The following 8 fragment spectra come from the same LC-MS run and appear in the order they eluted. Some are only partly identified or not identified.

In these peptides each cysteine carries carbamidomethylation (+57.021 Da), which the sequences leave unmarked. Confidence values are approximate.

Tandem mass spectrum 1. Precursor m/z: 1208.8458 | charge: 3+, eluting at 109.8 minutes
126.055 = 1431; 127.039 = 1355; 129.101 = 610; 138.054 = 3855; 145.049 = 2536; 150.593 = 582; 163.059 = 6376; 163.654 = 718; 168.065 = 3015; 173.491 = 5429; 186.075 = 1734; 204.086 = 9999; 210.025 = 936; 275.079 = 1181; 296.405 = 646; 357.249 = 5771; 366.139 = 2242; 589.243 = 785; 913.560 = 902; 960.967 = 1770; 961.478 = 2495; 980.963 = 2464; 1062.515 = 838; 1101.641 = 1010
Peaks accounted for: 129.101: y1-H2O, 138.054: ox HexNAc fragment, 168.065: ox HexNAc-2H2O, 186.075: ox HexNAc-H2O, 204.086: ox HexNAc, 275.079: b2, 357.249: y3, 366.139: ox HexHexNAc, 589.243: b5, 913.560: y8, 960.967: Y0^2, 1062.515: Y1^2, 1101.641: y10
Sequences that fit:
1. N[Glycan:HexNAc2Hex8]CSVQCAGMTLQTIPLK as its M+1 isotope 0.90
Modified residues: an N-glycan of composition HexNAc2Hex8 on N1
Calculated mass: 3622.5081 Da

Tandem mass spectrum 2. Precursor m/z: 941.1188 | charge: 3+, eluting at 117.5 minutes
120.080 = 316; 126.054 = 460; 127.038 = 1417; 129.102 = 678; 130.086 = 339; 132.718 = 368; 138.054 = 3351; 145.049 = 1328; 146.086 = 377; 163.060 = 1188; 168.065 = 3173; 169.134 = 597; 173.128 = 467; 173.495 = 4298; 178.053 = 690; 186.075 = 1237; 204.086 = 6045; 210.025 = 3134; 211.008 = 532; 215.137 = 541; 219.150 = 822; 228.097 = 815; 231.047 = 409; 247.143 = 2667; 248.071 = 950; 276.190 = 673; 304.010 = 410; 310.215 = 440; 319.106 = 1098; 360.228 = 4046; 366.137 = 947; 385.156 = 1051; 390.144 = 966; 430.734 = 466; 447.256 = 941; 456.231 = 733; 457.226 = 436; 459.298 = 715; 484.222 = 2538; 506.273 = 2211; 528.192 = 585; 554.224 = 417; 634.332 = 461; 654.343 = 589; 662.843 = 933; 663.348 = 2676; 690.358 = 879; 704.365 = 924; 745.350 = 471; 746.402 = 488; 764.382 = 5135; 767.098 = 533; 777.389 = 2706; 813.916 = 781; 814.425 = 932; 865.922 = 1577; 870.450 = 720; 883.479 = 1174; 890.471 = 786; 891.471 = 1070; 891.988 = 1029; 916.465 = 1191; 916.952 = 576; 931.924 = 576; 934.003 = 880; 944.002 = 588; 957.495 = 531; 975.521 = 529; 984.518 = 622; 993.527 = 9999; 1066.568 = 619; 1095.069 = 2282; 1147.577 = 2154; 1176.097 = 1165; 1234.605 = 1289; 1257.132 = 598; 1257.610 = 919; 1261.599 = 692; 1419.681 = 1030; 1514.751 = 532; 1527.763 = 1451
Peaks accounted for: 120.080: imm F, 138.054: ox HexNAc fragment, 168.065: ox HexNAc-2H2O, 186.075: ox HexNAc-H2O, 204.086: ox HexNAc, 219.150: a2, 247.143: b2, 310.215: internal-IVP, 360.228: b3, 366.137: ox HexHexNAc, 459.298: b4, 506.273: y4, 528.192: ox Hex2HexNAc, 662.843: y12^2, 891.988: Y0^2, 957.495: y8, 993.527: Y1^2, 1095.069: Y2^2, 1176.097: Y3^2, 1257.132: Y4^2
Sequences that fit:
1. VFIVPVGN[Glycan:HexNAc2Hex3Fuc1]HSNIPFSR 0.90
Modified residues: an N-glycan of composition HexNAc2Hex3Fuc1 on N8
Calculated mass: 2820.3328 Da
Precursor mass error: +0.6 ppm

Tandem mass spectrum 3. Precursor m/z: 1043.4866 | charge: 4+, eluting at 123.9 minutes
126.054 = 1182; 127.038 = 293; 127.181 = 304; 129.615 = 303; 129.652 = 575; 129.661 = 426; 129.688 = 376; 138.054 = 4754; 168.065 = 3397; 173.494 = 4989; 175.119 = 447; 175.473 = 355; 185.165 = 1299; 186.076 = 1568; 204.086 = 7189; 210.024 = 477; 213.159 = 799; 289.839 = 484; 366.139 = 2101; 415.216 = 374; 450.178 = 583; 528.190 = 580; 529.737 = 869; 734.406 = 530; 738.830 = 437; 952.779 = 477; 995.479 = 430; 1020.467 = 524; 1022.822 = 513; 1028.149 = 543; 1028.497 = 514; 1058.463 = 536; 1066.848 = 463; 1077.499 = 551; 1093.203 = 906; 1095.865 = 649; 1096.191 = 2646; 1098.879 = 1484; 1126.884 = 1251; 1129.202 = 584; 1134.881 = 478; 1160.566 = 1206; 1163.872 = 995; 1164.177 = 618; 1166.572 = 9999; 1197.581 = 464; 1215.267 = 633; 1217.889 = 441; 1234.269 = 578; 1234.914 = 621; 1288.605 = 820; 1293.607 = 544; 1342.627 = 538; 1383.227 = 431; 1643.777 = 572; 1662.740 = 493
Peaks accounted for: 138.054: ox HexNAc fragment, 168.065: ox HexNAc-2H2O, 175.119: y1, 185.165: a2, 186.076: ox HexNAc-H2O, 204.086: ox HexNAc, 213.159: b2, 366.139: ox HexHexNAc, 415.216: b4, 450.178: y3, 528.190: ox Hex2HexNAc, 529.737: y8^2, 738.830: y12^2, 1028.149: y27^3, 1058.463: y8, 1098.879: Y0^3, 1166.572: Y1^3, 1215.267: Y1+Fuc^3, 1234.269: Y2^3
Sequences that fit:
1. LVSDVQTAVKTN[Glycan:HexNAc2Hex2Fuc1]SSFIQGFVDHVKEDCDR 0.90
Modified residues: an N-glycan of composition HexNAc2Hex2Fuc1 on N12
Calculated mass: 4169.9210 Da
Precursor mass error: -0.9 ppm

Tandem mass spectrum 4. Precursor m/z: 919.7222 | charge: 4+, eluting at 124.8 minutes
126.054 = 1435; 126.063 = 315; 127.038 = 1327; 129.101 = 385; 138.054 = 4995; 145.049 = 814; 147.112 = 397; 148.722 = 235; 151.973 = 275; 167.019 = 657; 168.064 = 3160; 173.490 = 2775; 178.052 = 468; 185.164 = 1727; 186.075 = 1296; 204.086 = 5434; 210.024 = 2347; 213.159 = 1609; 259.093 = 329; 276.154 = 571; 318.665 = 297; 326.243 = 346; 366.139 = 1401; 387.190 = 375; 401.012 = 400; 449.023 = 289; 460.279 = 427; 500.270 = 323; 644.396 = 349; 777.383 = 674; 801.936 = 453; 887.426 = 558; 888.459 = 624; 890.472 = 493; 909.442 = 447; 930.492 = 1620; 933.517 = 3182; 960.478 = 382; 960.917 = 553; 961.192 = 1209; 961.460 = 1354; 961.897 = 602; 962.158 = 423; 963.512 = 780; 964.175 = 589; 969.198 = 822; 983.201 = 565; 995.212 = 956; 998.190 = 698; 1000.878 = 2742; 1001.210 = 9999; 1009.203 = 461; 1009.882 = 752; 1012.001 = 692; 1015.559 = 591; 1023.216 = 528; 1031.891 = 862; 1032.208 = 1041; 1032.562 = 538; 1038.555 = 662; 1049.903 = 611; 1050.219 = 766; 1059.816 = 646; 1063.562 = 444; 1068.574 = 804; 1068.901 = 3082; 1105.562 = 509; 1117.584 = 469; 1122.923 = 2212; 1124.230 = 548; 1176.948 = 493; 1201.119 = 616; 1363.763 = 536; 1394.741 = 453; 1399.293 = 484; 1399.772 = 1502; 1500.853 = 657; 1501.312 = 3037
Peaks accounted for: nothing assigned
Sequences that fit: no confident match

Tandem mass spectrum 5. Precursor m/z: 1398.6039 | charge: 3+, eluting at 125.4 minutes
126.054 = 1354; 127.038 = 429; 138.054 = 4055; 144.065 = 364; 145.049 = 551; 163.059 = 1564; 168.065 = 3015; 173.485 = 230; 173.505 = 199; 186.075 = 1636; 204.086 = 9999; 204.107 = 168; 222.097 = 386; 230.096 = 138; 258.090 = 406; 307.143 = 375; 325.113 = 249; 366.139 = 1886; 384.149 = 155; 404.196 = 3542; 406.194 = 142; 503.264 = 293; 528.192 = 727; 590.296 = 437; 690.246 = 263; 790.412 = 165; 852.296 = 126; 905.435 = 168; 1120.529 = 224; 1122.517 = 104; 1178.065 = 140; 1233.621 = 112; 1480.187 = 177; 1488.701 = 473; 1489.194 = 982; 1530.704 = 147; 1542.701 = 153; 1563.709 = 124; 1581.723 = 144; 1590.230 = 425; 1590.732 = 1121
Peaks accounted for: nothing assigned
Sequences that fit: no peptide assigned

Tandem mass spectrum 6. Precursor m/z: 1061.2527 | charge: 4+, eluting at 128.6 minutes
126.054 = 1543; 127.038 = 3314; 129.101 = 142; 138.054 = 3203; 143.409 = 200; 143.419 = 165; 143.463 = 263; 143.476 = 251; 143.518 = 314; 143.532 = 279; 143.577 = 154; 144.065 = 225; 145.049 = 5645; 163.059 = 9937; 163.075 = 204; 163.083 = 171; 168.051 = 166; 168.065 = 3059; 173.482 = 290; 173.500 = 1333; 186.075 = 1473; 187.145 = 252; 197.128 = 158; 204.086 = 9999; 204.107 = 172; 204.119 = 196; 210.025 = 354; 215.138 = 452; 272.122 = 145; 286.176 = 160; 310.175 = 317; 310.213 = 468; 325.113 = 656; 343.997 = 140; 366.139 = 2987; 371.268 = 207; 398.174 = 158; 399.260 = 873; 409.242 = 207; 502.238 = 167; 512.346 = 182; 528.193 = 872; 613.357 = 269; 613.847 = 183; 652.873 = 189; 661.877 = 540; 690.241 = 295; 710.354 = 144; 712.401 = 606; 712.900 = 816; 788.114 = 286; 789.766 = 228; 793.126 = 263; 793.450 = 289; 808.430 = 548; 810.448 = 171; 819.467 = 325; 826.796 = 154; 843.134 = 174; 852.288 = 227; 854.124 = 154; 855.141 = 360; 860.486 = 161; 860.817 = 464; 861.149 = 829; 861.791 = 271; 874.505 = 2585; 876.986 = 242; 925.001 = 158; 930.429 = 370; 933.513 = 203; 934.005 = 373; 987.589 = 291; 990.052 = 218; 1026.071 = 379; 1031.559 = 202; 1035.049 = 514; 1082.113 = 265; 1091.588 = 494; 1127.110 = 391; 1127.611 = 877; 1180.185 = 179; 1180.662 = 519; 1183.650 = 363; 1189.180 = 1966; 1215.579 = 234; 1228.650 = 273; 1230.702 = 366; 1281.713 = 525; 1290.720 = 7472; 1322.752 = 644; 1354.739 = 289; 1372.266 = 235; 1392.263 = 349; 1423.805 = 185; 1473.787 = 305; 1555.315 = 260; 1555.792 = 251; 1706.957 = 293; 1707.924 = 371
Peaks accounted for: 129.101: y1-H2O, 138.054: ox HexNAc fragment, 144.065: ox HexNAc fragment, 168.065: ox HexNAc-2H2O, 186.075: ox HexNAc-H2O, 187.145: a2, 197.128: b2-H2O, 204.086: ox HexNAc, 215.138: b2, 286.176: internal-TIA, 310.175: y2, 310.213: b3-H2O, 366.139: ox HexHexNAc, 371.268: a4, 399.260: b4, 409.242: y3, 512.346: b5, 528.193: ox Hex2HexNAc, 613.357: y11^2, 652.873: y12-H2O^2, 661.877: y12^2, 712.401: y13^2, 712.900: y13^2+i, 793.126: Y0^3, 819.467: y15^2, 860.817: Y1^3, 861.149: Y1^3+i, 874.505: y8, 925.001: y17-NH3^2, 933.513: y17^2, 987.589: y9, 990.052: y18^2, 1026.071: b20-NH3^2, 1082.113: y20^2, 1189.180: Y0^2, 1290.720: Y1^2, 1322.752: y12, 1392.263: Y2^2, 1423.805: y13
Sequences that fit:
1. ITIAIN[Glycan:HexNAc2Hex9]NTLTPHTLPPGTIVYK 0.90
Modified residues: an N-glycan of composition HexNAc2Hex9 on N6
Calculated mass: 4240.9758 Da
Precursor mass error: +1.4 ppm

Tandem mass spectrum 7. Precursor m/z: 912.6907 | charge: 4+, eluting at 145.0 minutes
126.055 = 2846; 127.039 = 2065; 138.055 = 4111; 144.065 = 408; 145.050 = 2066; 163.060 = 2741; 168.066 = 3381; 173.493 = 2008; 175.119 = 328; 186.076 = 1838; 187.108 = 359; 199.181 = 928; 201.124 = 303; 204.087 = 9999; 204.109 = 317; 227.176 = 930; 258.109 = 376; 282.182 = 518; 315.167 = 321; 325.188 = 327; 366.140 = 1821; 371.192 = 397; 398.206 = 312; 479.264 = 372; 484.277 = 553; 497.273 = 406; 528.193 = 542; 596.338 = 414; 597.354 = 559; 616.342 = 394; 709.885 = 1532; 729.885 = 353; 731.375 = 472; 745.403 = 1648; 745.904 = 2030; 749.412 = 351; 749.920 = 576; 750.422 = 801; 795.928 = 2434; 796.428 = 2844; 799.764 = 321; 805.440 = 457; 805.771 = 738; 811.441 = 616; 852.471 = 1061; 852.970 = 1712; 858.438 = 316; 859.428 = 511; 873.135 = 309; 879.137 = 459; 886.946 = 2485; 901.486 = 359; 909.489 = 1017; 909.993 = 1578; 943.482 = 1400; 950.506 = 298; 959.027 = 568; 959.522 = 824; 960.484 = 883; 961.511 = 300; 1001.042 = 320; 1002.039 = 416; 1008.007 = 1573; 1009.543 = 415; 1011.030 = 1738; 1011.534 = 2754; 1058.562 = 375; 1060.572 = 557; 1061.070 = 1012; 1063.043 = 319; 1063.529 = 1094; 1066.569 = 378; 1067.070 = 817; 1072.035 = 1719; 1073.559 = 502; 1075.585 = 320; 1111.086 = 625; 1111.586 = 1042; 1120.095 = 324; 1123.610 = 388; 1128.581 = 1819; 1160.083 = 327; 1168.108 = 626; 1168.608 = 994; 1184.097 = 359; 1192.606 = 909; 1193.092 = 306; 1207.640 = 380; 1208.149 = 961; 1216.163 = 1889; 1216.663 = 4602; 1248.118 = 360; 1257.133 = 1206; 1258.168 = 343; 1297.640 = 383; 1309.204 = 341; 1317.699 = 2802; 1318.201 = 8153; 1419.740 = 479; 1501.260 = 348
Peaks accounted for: 138.055: ox HexNAc fragment, 144.065: ox HexNAc fragment, 168.066: ox HexNAc-2H2O, 175.119: y1, 186.076: ox HexNAc-H2O, 187.108: b2, 204.087: ox HexNAc, 282.182: b3-H2O, 315.167: internal-SIN, 325.188: internal-PQV, 366.140: ox HexHexNAc, 497.273: y13^3, 528.193: ox Hex2HexNAc, 596.338: b6-H2O, 709.885: y12^2, 745.403: y13^2, 745.904: y13^2+i, 795.928: y14^2, 796.428: y14^2+i, 852.471: y15^2, 852.970: y15^2+i, 909.489: y16^2, 909.993: y16^2+i, 950.506: y17-NH3^2, 959.027: y17^2, 959.522: y17^2+i, 1001.042: y18-NH3^2, 1009.543: y18^2, 1066.569: y19^2, 1067.070: y19^2+i, 1120.095: b21-H2O^2, 1216.163: Y0^2, 1216.663: Y0^2+i, 1317.699: Y1^2, 1318.201: Y1^2+i
Sequences that fit:
1. VSINTVN[Glycan:HexNAc2Hex5]LTAGPQVMEVTVFRR 0.90
Modified residues: an N-glycan of composition HexNAc2Hex5 on N7
Calculated mass: 3646.7282 Da
Precursor mass error: +1.5 ppm

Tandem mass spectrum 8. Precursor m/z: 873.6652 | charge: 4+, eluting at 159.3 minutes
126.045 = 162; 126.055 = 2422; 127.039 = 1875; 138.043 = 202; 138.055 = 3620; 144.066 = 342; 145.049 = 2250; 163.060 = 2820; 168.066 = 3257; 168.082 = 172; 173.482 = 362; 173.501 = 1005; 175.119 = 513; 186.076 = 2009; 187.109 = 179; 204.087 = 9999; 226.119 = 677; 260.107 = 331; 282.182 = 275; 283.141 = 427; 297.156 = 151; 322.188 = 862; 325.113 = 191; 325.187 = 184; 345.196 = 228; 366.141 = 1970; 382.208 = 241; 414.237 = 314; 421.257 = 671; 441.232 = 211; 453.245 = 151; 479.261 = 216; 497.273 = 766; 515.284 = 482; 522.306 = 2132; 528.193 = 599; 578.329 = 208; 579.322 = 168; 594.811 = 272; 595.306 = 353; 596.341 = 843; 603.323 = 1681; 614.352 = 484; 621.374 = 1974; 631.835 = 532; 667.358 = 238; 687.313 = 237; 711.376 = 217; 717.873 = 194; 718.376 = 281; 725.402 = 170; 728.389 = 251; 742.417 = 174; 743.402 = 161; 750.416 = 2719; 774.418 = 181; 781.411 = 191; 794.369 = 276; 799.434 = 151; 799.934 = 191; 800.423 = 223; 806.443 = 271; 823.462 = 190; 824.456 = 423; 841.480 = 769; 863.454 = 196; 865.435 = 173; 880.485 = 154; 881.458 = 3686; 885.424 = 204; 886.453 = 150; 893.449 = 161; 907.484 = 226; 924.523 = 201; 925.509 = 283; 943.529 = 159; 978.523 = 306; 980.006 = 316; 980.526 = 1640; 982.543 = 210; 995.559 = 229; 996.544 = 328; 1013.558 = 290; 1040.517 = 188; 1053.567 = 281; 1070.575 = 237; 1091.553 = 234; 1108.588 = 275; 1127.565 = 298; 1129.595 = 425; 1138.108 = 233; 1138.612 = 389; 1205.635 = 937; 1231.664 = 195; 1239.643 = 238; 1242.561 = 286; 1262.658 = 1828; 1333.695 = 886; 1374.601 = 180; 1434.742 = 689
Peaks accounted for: 138.055: ox HexNAc fragment, 144.066: ox HexNAc fragment, 168.066: ox HexNAc-2H2O, 175.119: y1, 186.076: ox HexNAc-H2O, 187.109: b2, 204.087: ox HexNAc, 226.119: internal-PQ, 282.182: b3-H2O, 283.141: internal-GPQ, 322.188: y2, 325.187: internal-PQV, 366.141: ox HexHexNAc, 382.208: internal-GPQV, 414.237: b4, 421.257: y3, 441.232: y7^2, 497.273: b5-H2O, 515.284: b5, 522.306: y4, 528.193: ox Hex2HexNAc, 594.811: y10-NH3^2, 596.341: b6-H2O, 603.323: y10^2, 614.352: b6, 621.374: y5, 631.835: y11^2, 667.358: y12^2, 711.376: b7-NH3, 717.873: y13^2, 718.376: y13^2+i, 728.389: b7, 750.416: y6, 774.418: y14^2, 823.462: b8-H2O, 824.456: b8-NH3, 841.480: b8, 863.454: y7-H2O, 881.458: y7, 924.523: b9-H2O, 925.509: b9-NH3, 980.006: y18-NH3^2, 980.526: y8, 995.559: b10-H2O, 996.544: b10-NH3, 1013.558: b10, 1053.567: b11-NH3, 1091.553: y9-NH3, 1108.588: y9, 1138.108: Y0^2, 1138.612: Y0^2+i, 1205.635: y10, 1239.643: Y1^2, 1262.658: y11, 1333.695: y12, 1434.742: y13
Sequences that fit:
1. VSINTVN[Glycan:HexNAc2Hex5]LTAGPQVMEVTVFR 0.90
Modified residues: an N-glycan of composition HexNAc2Hex5 on N7
Calculated mass: 3490.6271 Da
Precursor mass error: +1.3 ppm

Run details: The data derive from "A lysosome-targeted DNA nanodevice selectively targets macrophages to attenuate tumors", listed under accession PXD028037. Species sampled: Mus musculus. The study asks why tumor-associated macrophages cross-present antigens poorly, linking this to hyperactive lysosomal cysteine protease activity, and tests a lysosome-targeted DNA nanodevice (E64-DNA) that inhibits these proteases in mouse tumor models. Proteomics compared whole-cell lysates of M1 and M2 bone marrow-derived macrophages and sorted M1-like and M2-like tumor-associated macrophages. enzyme=trypsin. Spectra from Orbitrap Fusion Lumos, fragmentation method HCD.